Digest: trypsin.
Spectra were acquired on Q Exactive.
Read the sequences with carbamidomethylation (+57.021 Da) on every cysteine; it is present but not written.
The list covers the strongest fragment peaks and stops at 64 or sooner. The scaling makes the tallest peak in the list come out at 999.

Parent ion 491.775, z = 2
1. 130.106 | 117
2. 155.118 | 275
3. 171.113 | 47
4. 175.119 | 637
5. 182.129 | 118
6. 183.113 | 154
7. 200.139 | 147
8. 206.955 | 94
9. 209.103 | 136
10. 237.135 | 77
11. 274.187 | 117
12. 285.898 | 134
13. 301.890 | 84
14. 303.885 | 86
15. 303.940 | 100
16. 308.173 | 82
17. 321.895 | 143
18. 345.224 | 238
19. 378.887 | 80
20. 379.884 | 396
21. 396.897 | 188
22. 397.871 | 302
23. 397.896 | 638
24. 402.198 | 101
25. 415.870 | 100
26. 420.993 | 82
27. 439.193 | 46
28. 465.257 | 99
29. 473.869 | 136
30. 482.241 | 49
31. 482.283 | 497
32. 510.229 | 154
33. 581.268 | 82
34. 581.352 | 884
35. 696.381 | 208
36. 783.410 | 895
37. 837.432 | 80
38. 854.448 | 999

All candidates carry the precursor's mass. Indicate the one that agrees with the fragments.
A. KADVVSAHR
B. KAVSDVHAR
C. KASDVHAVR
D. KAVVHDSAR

Answer: C

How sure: 0.99
Ion assignments: y1 (175.119), y2 (274.187), y3 (345.224), y4 (482.283), y5 (581.352), y6 (696.381), y7 (783.410), y8 (854.448), b2 (200.139), b4 (402.198), y4-NH3 (465.257), b2-H2O (182.129), b2-NH3 (183.113), int AV (171.113), int HA (209.103), int VH (237.135), int VHA (308.173), int SDVH (439.193)